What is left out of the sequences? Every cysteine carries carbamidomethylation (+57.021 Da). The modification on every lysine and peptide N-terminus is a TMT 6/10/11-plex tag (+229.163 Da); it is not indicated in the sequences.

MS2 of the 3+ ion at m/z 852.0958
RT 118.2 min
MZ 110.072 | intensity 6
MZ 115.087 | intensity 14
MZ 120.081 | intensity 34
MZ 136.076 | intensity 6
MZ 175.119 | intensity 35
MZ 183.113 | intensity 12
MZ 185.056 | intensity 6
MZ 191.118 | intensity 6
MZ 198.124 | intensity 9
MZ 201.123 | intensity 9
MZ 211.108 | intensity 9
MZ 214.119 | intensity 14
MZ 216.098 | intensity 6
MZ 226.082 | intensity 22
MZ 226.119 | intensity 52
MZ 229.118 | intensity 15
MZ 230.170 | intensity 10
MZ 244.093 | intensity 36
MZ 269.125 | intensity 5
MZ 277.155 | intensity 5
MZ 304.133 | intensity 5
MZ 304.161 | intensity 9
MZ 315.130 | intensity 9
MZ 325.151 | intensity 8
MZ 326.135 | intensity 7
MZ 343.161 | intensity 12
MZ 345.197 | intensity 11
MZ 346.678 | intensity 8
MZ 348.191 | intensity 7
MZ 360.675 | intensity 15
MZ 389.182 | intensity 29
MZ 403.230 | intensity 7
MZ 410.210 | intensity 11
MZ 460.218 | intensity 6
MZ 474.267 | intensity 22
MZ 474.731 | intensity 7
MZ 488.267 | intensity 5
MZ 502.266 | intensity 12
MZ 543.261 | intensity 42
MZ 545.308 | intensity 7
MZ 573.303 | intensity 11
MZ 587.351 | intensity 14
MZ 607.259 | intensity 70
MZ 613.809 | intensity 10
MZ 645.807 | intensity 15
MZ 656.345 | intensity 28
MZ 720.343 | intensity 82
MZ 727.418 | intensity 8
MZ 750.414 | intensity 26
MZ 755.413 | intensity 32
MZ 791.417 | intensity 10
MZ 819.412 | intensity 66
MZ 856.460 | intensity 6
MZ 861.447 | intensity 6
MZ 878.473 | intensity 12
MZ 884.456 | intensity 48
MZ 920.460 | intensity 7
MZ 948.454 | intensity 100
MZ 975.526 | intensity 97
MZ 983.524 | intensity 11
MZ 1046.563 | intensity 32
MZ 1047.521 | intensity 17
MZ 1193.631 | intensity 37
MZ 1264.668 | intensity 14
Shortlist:
1. DM[Oxidation]DLVEVNEAFAPQYLAVER, probability 99%
Chemical formula: C110[13C]4H177N26[15N]O37S | Calculated mass: 2553.2624 Da | Precursor mass error: +1.2 ppm | Cleavages seen: 17 of 19 | Source protein: 3-ketoacyl-CoA thiolase, mitochondrial (ACAA2, P42765) | Residues: 313-332 | Measured neutral mass: 2553.266 Da
Identified fragments: 948.454: b6, 975.526: y8, 720.343: b4, 607.259: b3, 819.412: b5, 226.119: internal-PQ, 884.456: b6-CH4SO, 543.261: b3-CH4SO, 1193.631: y10, 244.093: internal-NE, 175.119: y1, 120.081: imm. F, 1046.563: y9, 755.413: b5-CH4SO, 389.182: internal-PQY, 656.345: b4-CH4SO, 750.414: y6, 226.082: internal-NE-H2O, 474.267: y4, 1047.521: b7, 229.118: internal-DL, 214.119: internal-VN, 1264.668: y11, 587.351: y5, 343.161: internal-EVN, 878.473: y7, 502.266: internal-PQYL, 983.524: b7-CH4SO, 345.197: b1, 573.303: internal-PQYLA, 791.417: a5, 230.170: intact tag, 315.130: internal-NEA, 304.161: y2, 198.124: internal-PQ-CO, 201.123: internal-DL-CO, 325.151: internal-EVN-H2O, 348.191: internal-YLA, 403.230: y3, 920.460: a6, 861.447: y7-NH3, 136.076: imm. Y, 216.098: internal-NE-CO, 460.218: internal-APQY, 488.267: y8++, 277.155: internal-YL

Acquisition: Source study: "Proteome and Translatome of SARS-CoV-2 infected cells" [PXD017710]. The biological source of the sample is Homo sapiens. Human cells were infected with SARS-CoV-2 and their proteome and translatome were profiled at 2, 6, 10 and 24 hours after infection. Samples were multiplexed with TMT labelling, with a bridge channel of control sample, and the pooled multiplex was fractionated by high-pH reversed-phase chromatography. The sample: run type: fraction series; material: cells; fraction: 3. The peptides come from proteins digested with trypsin. Instrument: Q Exactive HF; fragmentation: HCD.